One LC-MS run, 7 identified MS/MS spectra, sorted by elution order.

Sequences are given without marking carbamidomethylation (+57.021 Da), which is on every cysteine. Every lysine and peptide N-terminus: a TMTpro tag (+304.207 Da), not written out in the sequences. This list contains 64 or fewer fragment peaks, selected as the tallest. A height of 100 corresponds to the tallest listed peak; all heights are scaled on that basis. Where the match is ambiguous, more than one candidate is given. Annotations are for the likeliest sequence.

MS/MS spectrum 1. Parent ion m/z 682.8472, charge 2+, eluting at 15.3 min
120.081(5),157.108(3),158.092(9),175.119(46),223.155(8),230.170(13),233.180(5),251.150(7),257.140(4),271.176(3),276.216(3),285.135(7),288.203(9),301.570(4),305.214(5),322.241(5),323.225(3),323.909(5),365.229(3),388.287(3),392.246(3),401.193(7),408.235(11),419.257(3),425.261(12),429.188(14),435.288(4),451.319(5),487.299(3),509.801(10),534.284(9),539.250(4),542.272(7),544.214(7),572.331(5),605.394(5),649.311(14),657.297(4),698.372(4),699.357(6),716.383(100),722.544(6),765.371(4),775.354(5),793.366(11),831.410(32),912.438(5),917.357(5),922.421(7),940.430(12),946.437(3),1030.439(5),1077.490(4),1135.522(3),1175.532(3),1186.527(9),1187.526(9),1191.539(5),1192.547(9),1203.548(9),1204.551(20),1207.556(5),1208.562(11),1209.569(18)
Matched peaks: 175.12 y1; 288.20 y2; 425.26 y3; 572.33 y4; 716.38 y6; 831.41 y7; 946.44 y8; 419.26 b1; 534.28 b2; 649.31 b3; 793.37 b5; 940.43 b6; 1077.49 b7; 539.25 b7++; 157.11 y1-H2O; 158.09 y1-NH3; 271.18 y2-NH3; 408.24 y3-NH3; 698.37 y6-H2O; 699.36 y6-NH3; 775.35 b5-H2O; 922.42 b6-H2O; 765.37 a5; 912.44 a6; 223.16 int. HI-CO; 251.15 int. HI; 257.14 int. FH-CO; 285.14 int. FH; 429.19 int. GSFH; 120.08 immonium F; 305.21 intact tag
Call: NDDGSFHIR
Assignment confidence: high, 99%
Other candidates: none in contention
Chemical formula: C52[13C]7H90N16[15N]2O19
Matched intensity: 63%
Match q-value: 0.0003

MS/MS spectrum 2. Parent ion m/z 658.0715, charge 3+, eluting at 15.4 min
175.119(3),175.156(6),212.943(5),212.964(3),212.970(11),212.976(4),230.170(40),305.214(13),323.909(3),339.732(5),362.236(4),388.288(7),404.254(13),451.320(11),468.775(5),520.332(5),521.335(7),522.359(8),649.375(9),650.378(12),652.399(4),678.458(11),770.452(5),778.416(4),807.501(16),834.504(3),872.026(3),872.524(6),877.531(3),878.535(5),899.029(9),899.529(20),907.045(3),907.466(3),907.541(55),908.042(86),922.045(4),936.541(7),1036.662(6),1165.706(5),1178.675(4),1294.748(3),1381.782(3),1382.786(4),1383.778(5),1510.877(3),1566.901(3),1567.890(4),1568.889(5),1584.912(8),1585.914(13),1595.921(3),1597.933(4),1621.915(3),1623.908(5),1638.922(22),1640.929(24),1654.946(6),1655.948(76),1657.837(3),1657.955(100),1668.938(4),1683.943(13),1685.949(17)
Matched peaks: 451.32 y1; 522.36 y2; 678.46 y3; 339.73 y3++; 807.50 y4; 404.25 y4++; 936.54 y5; 468.78 y5++; 1178.68 y7; 362.24 b1; 1036.66 b4; 1165.71 b5; 1294.75 b6; 652.40 p-NH3+++; 305.21 intact tag
Call: GKLEEERAK
Assignment confidence: fairly high, 90%
Other candidates: none in contention
Chemical formula: C68[13C]21H153N17[15N]6O25
Matched intensity: 15%
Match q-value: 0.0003

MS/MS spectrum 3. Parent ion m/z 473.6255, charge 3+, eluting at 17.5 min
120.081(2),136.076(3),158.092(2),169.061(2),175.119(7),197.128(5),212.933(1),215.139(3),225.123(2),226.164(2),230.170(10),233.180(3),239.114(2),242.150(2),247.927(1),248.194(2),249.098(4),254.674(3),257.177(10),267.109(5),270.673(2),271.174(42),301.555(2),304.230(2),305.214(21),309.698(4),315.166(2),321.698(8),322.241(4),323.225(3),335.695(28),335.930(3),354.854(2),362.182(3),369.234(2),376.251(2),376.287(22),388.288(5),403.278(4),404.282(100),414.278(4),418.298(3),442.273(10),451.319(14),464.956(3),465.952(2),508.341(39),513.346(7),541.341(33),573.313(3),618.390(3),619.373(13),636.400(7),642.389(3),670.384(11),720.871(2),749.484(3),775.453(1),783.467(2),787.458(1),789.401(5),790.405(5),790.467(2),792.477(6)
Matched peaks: 451.32 y1; 226.16 y1++; 508.34 y2; 254.67 y2++; 636.40 y3; 749.48 y4; 404.28 b1; 541.34 b2; 271.17 b2++; 670.38 b3; 335.70 b3++; 783.47 b4; 618.39 y3-H2O; 619.37 y3-NH3; 376.29 a1; 513.35 a2; 642.39 a3; 239.11 int. HE-CO; 242.15 int. LQ; 249.10 int. HE-H2O; 267.11 int. HE; 305.21 intact tag
Call: VHELQGK
Assignment confidence: high, 99%
Other candidates: none in contention
Chemical formula: C51[13C]14H109N13[15N]4O17
Matched intensity: 71%
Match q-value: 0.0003

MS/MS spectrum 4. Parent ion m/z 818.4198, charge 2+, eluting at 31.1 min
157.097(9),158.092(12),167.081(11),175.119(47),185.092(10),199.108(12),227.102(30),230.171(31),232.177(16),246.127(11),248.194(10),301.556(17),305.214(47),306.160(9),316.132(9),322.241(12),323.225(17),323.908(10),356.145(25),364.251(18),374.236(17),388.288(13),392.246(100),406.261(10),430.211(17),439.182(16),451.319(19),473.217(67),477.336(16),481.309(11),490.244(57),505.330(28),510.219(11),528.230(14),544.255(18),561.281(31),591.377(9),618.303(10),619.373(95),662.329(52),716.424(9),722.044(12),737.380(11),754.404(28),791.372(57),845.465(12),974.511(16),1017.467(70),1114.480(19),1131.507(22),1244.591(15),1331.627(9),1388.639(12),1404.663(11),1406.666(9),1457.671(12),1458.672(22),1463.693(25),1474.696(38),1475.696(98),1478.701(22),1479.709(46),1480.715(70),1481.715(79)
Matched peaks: 175.12 y1; 306.16 y2; 490.24 y4; 561.28 y5; 662.33 y6; 791.37 y7; 1017.47 y9; 1131.51 y10; 1244.59 y11; 392.25 b1; 505.33 b2; 619.37 b3; 716.42 b4; 845.47 b5; 974.51 b6; 158.09 y1-NH3; 473.22 y4-NH3; 544.26 y5-NH3; 1114.48 y10-NH3; 364.25 a1; 477.34 a2; 591.38 a3; 157.10 int. PS-CO; 167.08 int. PS-H2O; 185.09 int. PS; 199.11 int. PE-CO; 227.10 int. PE; 316.13 int. PSM; 356.15 int. PEE; 528.23 int. PEETA; 305.21 intact tag
Call: SINPEETAPSMR
Assignment confidence: high, 99%
Other candidates: none in contention
Chemical formula: C62[13C]7H115N17[15N]2O24S
Matched intensity: 56%
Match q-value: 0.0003

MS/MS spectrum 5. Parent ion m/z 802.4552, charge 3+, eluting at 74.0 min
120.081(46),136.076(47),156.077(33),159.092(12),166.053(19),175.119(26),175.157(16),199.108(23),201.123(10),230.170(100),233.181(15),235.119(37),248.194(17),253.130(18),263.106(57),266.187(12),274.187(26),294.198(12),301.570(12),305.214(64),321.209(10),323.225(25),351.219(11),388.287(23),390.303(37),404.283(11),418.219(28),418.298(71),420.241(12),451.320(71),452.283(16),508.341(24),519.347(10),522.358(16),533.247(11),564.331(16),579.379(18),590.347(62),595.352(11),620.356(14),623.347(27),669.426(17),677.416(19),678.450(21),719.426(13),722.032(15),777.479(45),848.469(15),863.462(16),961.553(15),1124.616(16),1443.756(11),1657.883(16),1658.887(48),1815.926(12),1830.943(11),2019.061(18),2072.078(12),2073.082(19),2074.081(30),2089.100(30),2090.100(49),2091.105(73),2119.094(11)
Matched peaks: 451.32 y1; 508.34 y2; 579.38 y3; 777.48 y5; 418.30 b1; 590.35 b3; 863.46 b5; 390.30 a1; 120.08 immonium F; 136.08 immonium Y; 305.21 intact tag
Call: LGDICFSLRYVPTAGK
Assignment confidence: fairly high, 90%
Other candidates: none in contention
Chemical formula: C97[13C]14H179N23[15N]4O29S
Matched intensity: 30%
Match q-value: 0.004

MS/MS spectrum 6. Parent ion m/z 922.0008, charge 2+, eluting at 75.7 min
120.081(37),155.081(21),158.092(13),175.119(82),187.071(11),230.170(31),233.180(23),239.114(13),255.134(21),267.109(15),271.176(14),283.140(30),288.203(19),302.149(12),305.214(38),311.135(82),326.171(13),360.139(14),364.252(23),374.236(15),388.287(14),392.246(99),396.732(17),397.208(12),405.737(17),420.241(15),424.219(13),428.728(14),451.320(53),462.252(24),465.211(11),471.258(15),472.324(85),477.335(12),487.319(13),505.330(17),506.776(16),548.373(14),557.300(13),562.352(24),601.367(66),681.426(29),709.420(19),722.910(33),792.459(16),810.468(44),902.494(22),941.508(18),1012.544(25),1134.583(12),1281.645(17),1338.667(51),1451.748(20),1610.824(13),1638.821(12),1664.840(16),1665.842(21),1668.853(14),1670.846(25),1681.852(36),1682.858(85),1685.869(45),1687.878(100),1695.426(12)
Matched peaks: 175.12 y1; 288.20 y2; 472.32 y4; 601.37 y5; 902.49 y8; 1134.58 y10; 1281.65 y11; 1338.67 y12; 1451.75 y13; 392.25 b1; 505.33 b2; 562.35 b3; 709.42 b4; 810.47 b5; 941.51 b6; 1012.54 b7; 158.09 y1-NH3; 271.18 y2-NH3; 487.32 b2-H2O; 792.46 b5-H2O; 364.25 a1; 477.34 a2; 681.43 a4; 360.14 int. TEE; 120.08 immonium F; 305.21 intact tag
Call: SLGFTMATEEAIIR
Assignment confidence: high, 99%
Other candidates: none in contention
Chemical formula: C75[13C]7H136N18[15N]2O25S
Matched intensity: 47%
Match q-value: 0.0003

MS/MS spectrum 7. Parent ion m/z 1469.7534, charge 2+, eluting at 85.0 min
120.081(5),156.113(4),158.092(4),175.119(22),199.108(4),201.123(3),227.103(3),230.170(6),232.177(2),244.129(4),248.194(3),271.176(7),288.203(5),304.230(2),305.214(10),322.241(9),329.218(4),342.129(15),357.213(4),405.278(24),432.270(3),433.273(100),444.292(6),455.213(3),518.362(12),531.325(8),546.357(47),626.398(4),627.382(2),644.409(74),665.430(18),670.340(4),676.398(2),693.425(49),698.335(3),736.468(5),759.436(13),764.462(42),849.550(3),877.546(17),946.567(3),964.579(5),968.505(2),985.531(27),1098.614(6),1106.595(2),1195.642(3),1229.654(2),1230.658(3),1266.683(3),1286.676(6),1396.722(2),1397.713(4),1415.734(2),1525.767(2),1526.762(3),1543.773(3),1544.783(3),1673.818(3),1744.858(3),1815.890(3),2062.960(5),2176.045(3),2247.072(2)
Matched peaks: 175.12 y1; 288.20 y2; 444.29 y4; 531.33 y5; 644.41 y6; 759.44 y7; 985.53 y9; 1098.61 y10; 1229.65 y11; 1286.68 y12; 1543.77 y14; 433.27 b1; 546.36 b2; 693.43 b3; 764.46 b4; 877.55 b5; 964.58 b6; 1195.64 b8; 1266.68 b9; 158.09 y1-NH3; 271.18 y2-NH3; 626.40 y6-H2O; 627.38 y6-NH3; 968.51 y9-NH3; 1396.72 y13-H2O; 1397.71 y13-NH3; 1525.77 y14-H2O; 1526.76 y14-NH3; 676.40 b3-NH3; 946.57 b6-H2O; 1106.60 b7-H2O; 405.28 a1; 518.36 a2; 665.43 a3; 736.47 a4; 849.55 a5; 199.11 int. PE-CO; 201.12 int. LS; 227.10 int. PE; 244.13 int. SGV; 342.13 int. PED; 357.21 int. LSGV; 455.21 int. LPED; 120.08 immonium F; 305.21 intact tag; 1230.66 y11 iso1; 1544.78 y14 iso1
Call: QLFALSCAAEEQGMLPEDLSGVIR
Assignment confidence: high, 99%
Other candidates: none in contention
Chemical formula: C121[13C]7H209N31[15N]2O41S2
Matched intensity: 91%
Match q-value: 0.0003

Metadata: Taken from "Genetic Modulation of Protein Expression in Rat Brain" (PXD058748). Sample species: Rattus norvegicus. Experimental condition: material: whole brain. Enzyme used for proteolysis: trypsin. The instrument in this experiment was Orbitrap Fusion; ions were fragmented by HCD.